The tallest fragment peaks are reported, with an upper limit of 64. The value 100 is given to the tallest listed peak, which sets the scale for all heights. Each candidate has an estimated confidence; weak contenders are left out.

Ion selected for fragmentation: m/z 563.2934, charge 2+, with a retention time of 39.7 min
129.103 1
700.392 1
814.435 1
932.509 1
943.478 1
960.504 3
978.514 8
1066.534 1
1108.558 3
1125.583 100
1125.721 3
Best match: RRAGYINEF (tentative)
Neutral mass: 1124.572 Da
Annotation:
129.103 1 n/a
700.392 1 b6-NH3
814.435 1 b7-NH3
932.509 1 a8
943.478 1 b8-NH3
960.504 3 b8
978.514 8 n/a
1066.534 1 n/a
1108.558 3 n/a
1125.583 100 p
1125.721 3 n/a

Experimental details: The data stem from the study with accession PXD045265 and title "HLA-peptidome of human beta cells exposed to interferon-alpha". Sample from Homo sapiens. Sample details: strain: ECN90 beta-cell line; material: pancreatic beta cells; treatment: interferon-alpha; fraction: even HPLC fractions pool. These are peptides measured without any protease digest. The mass spectrometer was Q Exactive HF.